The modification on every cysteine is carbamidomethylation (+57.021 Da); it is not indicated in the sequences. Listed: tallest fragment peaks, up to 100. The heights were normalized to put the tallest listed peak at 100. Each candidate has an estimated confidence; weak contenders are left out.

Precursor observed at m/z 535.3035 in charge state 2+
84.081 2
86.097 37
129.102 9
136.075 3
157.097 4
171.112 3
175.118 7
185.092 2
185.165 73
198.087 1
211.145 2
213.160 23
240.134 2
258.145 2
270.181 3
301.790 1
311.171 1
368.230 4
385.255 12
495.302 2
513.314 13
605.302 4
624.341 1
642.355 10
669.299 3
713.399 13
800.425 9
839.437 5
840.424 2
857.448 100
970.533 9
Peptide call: VLGSAEQPLR
Estimated probability: 0.99
Alternative assignments: none
Mods: none
Monoisotopic mass: 1068.5928 Da
Cleavages seen: 8 of 9
Protein: Adenylate cyclase (sac1, A0A8S8ZWQ3)
Position in protein: 815-824
Protein's organism: Sordaria macrospora
Residues the ladder does not order: P8-L9
Fragment assignments:
- 857.45: y8+
- 185.17: a2+
- 86.10: L/I immonium
- 213.16: b2+
- 713.40: y6+
- 513.31: y4+
- 385.26: y3+
- 642.36: y5+
- 970.53: y9+
- 800.43: y7+
- 175.12: y1+
- 839.44: y8-H2O+
- 368.23: y3-NH3+
- 270.18: b3+
- 171.11: int LG
- 240.13: int LGS-H2O
- 211.15: int PL
- 840.42: y8-NH3+
- 258.15: int LGS
- 495.30: y4-H2O+
- 624.34: y5-H2O+

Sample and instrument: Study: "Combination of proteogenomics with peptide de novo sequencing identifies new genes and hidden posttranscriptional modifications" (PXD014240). The specimen is from Sordaria macrospora. Conditions of this sample: strain: R19027 (wild type); genotype: wild type; genome: PRJNA391581; material: mycelium; time: 7 days; medium: BMM liquid medium; method: trypsin digestion, pH 8. enzyme=trypsin.